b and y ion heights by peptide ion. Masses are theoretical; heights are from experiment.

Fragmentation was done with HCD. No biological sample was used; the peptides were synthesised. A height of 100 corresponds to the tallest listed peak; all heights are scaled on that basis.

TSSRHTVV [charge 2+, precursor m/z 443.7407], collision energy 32
mz:785.426 | height:21 | annotation:y7
mz:769.395 | height:8 | annotation:b7
mz:698.394 | height:26 | annotation:y6
mz:670.327 | height:32 | annotation:b6
mz:569.279 | height:54 | annotation:b5
mz:455.261 | height:1 | annotation:y4
mz:432.220 | height:20 | annotation:b4
mz:393.217 | height:6 | annotation:y7++
mz:385.201 | height:22 | annotation:b7++
mz:335.667 | height:100 | annotation:b6++
mz:285.143 | height:30 | annotation:b5++
mz:217.155 | height:14 | annotation:y2
mz:189.087 | height:11 | annotation:b2
mz:118.086 | height:13 | annotation:y1

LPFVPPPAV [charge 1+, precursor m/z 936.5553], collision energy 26
mz:651.386 | height:1 | annotation:b6
mz:579.350 | height:2 | annotation:y6
mz:554.334 | height:4 | annotation:b5
mz:480.282 | height:100 | annotation:y5
mz:457.281 | height:5 | annotation:b4
mz:383.229 | height:8 | annotation:y4
mz:358.213 | height:3 | annotation:b3
mz:286.176 | height:4 | annotation:y3

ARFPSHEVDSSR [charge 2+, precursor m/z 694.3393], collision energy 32
mz:1213.560 | height:7 | annotation:b11
mz:1160.533 | height:30 | annotation:y10
mz:1039.496 | height:70 | annotation:b9
mz:1013.465 | height:39 | annotation:y9
mz:916.412 | height:10 | annotation:y8
mz:829.380 | height:7 | annotation:y7
mz:825.400 | height:12 | annotation:b7
mz:696.358 | height:5 | annotation:b6
mz:692.321 | height:8 | annotation:y6
mz:580.770 | height:16 | annotation:y10++
mz:563.278 | height:24 | annotation:y5
mz:520.251 | height:8 | annotation:b9++
mz:507.236 | height:16 | annotation:y9++
mz:464.210 | height:8 | annotation:y4
mz:415.194 | height:11 | annotation:y7++
mz:413.204 | height:13 | annotation:b7++
mz:375.214 | height:13 | annotation:b3
mz:349.183 | height:100 | annotation:y3
mz:228.146 | height:30 | annotation:b2
mz:175.119 | height:30 | annotation:y1

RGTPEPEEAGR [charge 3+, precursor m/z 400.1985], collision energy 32
mz:767.368 | height:3 | annotation:b7
mz:658.315 | height:56 | annotation:y6
mz:561.263 | height:44 | annotation:y5
mz:541.273 | height:63 | annotation:b5
mz:432.220 | height:50 | annotation:y4
mz:412.230 | height:2 | annotation:b4
mz:329.661 | height:25 | annotation:y6++
mz:315.178 | height:100 | annotation:b3
mz:303.178 | height:27 | annotation:y3
mz:232.140 | height:8 | annotation:y2
mz:214.130 | height:4 | annotation:b2
mz:206.619 | height:9 | annotation:b4++
mz:175.119 | height:10 | annotation:y1
mz:158.092 | height:7 | annotation:b3++

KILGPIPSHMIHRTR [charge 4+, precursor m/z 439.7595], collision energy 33
mz:813.451 | height:1 | annotation:y6
mz:757.922 | height:1 | annotation:y13++
mz:701.380 | height:10 | annotation:y12++
mz:672.870 | height:3 | annotation:y11++
mz:624.343 | height:4 | annotation:y10++
mz:622.429 | height:3 | annotation:b6
mz:567.801 | height:100 | annotation:y9++
mz:519.275 | height:29 | annotation:y8++
mz:509.345 | height:9 | annotation:b5
mz:475.759 | height:13 | annotation:y7++
mz:412.292 | height:29 | annotation:b4
mz:407.229 | height:9 | annotation:y6++
mz:378.870 | height:15 | annotation:y9+++
mz:346.519 | height:1 | annotation:y8+++
mz:341.709 | height:1 | annotation:y5++
mz:317.508 | height:4 | annotation:y7+++
mz:276.167 | height:11 | annotation:y2
mz:242.186 | height:2 | annotation:b2
mz:175.119 | height:28 | annotation:y1

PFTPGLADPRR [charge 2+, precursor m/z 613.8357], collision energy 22
mz:799.398 | height:3 | annotation:b8
mz:614.337 | height:100 | annotation:y5
mz:613.334 | height:16 | annotation:b6
mz:441.251 | height:1 | annotation:y8++
mz:428.273 | height:5 | annotation:y3

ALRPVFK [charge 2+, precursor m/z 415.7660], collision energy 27
mz:759.488 | height:4 | annotation:y6
mz:684.419 | height:100 | annotation:b6
mz:646.404 | height:13 | annotation:y5
mz:537.351 | height:88 | annotation:b5
mz:490.302 | height:11 | annotation:y4
mz:438.282 | height:2 | annotation:b4
mz:380.247 | height:4 | annotation:y6++
mz:342.713 | height:1 | annotation:b6++
mz:341.230 | height:22 | annotation:b3
mz:294.181 | height:29 | annotation:y2
mz:269.179 | height:2 | annotation:b5++
mz:185.128 | height:4 | annotation:b2
mz:147.113 | height:49 | annotation:y1

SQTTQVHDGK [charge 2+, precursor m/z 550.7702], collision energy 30
mz:897.406 | height:7 | annotation:b8
mz:885.442 | height:100 | annotation:y8
mz:784.395 | height:45 | annotation:y7
mz:683.347 | height:13 | annotation:y6
mz:555.289 | height:17 | annotation:y5
mz:507.254 | height:4 | annotation:y9++
mz:456.220 | height:30 | annotation:y4
mz:443.225 | height:6 | annotation:y8++
mz:319.161 | height:14 | annotation:y3
mz:317.146 | height:6 | annotation:b3
mz:216.098 | height:66 | annotation:b2
mz:204.134 | height:23 | annotation:y2
mz:147.113 | height:19 | annotation:y1

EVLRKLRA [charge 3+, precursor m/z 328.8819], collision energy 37
mz:739.482 | height:12 | annotation:b6
mz:626.398 | height:44 | annotation:b5
mz:487.335 | height:87 | annotation:y4
mz:428.298 | height:18 | annotation:y7++
mz:378.764 | height:100 | annotation:y6++
mz:370.245 | height:49 | annotation:b6++
mz:359.240 | height:73 | annotation:y3
mz:322.222 | height:48 | annotation:y5++
mz:313.703 | height:42 | annotation:b5++
mz:246.156 | height:29 | annotation:y2
mz:244.171 | height:2 | annotation:y4++

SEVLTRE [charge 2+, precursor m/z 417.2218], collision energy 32
mz:746.404 | height:3 | annotation:y6
mz:617.362 | height:100 | annotation:y5
mz:518.293 | height:83 | annotation:y4
mz:405.209 | height:34 | annotation:y3
mz:316.150 | height:5 | annotation:b3
mz:304.162 | height:3 | annotation:y2
mz:217.082 | height:67 | annotation:b2
mz:148.060 | height:5 | annotation:y1

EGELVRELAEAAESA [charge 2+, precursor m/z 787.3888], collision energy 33
mz:1397.691 | height:36 | annotation:b13
mz:1268.648 | height:70 | annotation:b12
mz:1197.611 | height:83 | annotation:b11
mz:1126.574 | height:100 | annotation:b10
mz:1046.511 | height:9 | annotation:y10
mz:997.531 | height:68 | annotation:b9
mz:926.494 | height:33 | annotation:b8
mz:813.410 | height:16 | annotation:b7
mz:684.367 | height:10 | annotation:b6
mz:634.828 | height:8 | annotation:b12++
mz:599.309 | height:82 | annotation:b11++
mz:563.791 | height:95 | annotation:b10++
mz:528.266 | height:5 | annotation:b5
mz:499.269 | height:26 | annotation:b9++
mz:463.751 | height:6 | annotation:b8++
mz:448.204 | height:6 | annotation:y5
mz:377.167 | height:7 | annotation:y4
mz:316.114 | height:20 | annotation:b3
mz:306.130 | height:17 | annotation:y3
mz:187.071 | height:11 | annotation:b2
mz:177.087 | height:87 | annotation:y2

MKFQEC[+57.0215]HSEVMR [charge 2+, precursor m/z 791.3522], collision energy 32
mz:1407.585 | height:6 | annotation:b11
mz:1322.562 | height:95 | annotation:y10
mz:1276.545 | height:6 | annotation:b10
mz:1177.476 | height:6 | annotation:b9
mz:1175.493 | height:64 | annotation:y9
mz:1048.434 | height:26 | annotation:b8
mz:1047.435 | height:83 | annotation:y8
mz:961.402 | height:9 | annotation:b7
mz:918.392 | height:71 | annotation:y7
mz:758.361 | height:48 | annotation:y6
mz:725.832 | height:48 | annotation:y11++
mz:664.312 | height:6 | annotation:b5
mz:661.784 | height:100 | annotation:y10++
mz:621.302 | height:42 | annotation:y5
mz:588.250 | height:13 | annotation:y9++
mz:535.270 | height:5 | annotation:b4
mz:534.270 | height:11 | annotation:y4
mz:459.700 | height:5 | annotation:y7++
mz:407.211 | height:35 | annotation:b3
mz:405.228 | height:23 | annotation:y3
mz:306.159 | height:17 | annotation:y2
mz:260.143 | height:35 | annotation:b2
mz:175.119 | height:32 | annotation:y1

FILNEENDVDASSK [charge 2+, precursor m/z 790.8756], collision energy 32
mz:1433.675 | height:2 | annotation:y13
mz:1320.591 | height:64 | annotation:y12
mz:1207.507 | height:67 | annotation:y11
mz:1093.464 | height:42 | annotation:y10
mz:964.422 | height:46 | annotation:y9
mz:835.379 | height:44 | annotation:y8
mz:721.336 | height:23 | annotation:y7
mz:660.799 | height:2 | annotation:y12++
mz:617.329 | height:4 | annotation:b5
mz:606.309 | height:32 | annotation:y6
mz:604.257 | height:2 | annotation:y11++
mz:547.236 | height:2 | annotation:y10++
mz:507.241 | height:52 | annotation:y5
mz:488.287 | height:3 | annotation:b4
mz:392.214 | height:43 | annotation:y4
mz:374.244 | height:9 | annotation:b3
mz:321.177 | height:28 | annotation:y3
mz:261.160 | height:100 | annotation:b2
mz:234.145 | height:15 | annotation:y2
mz:147.113 | height:15 | annotation:y1